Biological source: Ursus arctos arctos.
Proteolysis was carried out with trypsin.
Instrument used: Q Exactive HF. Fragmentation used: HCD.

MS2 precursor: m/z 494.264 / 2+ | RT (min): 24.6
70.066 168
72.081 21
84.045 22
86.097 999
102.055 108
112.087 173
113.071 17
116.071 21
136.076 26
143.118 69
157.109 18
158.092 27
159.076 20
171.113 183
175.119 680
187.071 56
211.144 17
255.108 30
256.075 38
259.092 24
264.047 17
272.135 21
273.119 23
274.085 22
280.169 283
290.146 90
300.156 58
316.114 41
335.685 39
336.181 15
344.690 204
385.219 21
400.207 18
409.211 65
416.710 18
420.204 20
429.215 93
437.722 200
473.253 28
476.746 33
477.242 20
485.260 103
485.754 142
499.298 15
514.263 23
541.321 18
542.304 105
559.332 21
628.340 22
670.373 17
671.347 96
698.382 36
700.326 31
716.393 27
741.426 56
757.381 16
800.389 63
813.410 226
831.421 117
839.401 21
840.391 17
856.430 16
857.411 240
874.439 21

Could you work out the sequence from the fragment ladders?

The precursor's neutral mass is 986.513 Da, given m/z 494.264 and charge 2+.

y fragments, read from the C-terminus, starting with one water and one proton (19.018):
y1 175.119: +156.101 = R
y2 290.146: +115.027 = D
y4 559.332: +269.186 = possibly L/I + R
y(n) 874.439: +315.107 = possibly E + W
Subtracting the last y ion from MH+: 113.08 = L/I

b series, read from the N-terminus, starting from a proton (1.007):
b2 171.113: +170.106 = possibly A + V, or G + L/I
b3 300.156: +129.043 = E
b(n) 698.382: +398.226 = a stretch that the mass alone does not identify
b(n) 813.410: +115.028 = D
What is left from the last b ion to MH+ less water: 156.10 = R

Between the cleavages of b 171.113 and y 874.439, by the precursor mass: 57.02 = G
Between the cleavages of b 300.156 and y 559.332, by the precursor mass: 129.04 = E

Result: LGEE[269.186]DR, incomplete where a mass is shown. Each L may be isoleucine.

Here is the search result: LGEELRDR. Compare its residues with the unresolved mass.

- LR: calculated 269.185, observed 269.186
Whole peptide: calculated 986.515 Da, measured 986.513.

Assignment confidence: very strong
Assignments:
m/z 175.119: y1
m/z 290.146: y2
m/z 559.332: y4
m/z 280.169: y4²⁺
m/z 344.690: y5²⁺
m/z 409.211: y6²⁺
m/z 874.439: y7
m/z 437.722: y7²⁺
m/z 171.113: b2
m/z 300.156: b3
m/z 698.382: b6
m/z 813.410: b7
m/z 157.109: y1-H2O
m/z 158.092: y1-NH3
m/z 272.135: y2-H2O
m/z 273.119: y2-NH3
m/z 541.321: y4-H2O
m/z 542.304: y4-NH3
m/z 671.347: y5-NH3
m/z 335.685: y5-H2O²⁺
m/z 336.181: y5-NH3²⁺
m/z 800.389: y6-NH3
m/z 400.207: y6-H2O²⁺
m/z 856.430: y7-H2O
m/z 857.411: y7-NH3
m/z 143.118: a2
m/z 485.260: precursor-H2O²⁺
m/z 485.754: precursor-NH3²⁺
m/z 159.076: GE-CO internal
m/z 187.071: GE internal
m/z 259.092: EE internal
m/z 316.114: GEE internal
m/z 385.219: LRD internal
m/z 514.263: ELRD internal
m/z 84.045: imm E-H2O
m/z 86.097: imm L/I
m/z 102.055: imm E
m/z 112.087: imm R-NH3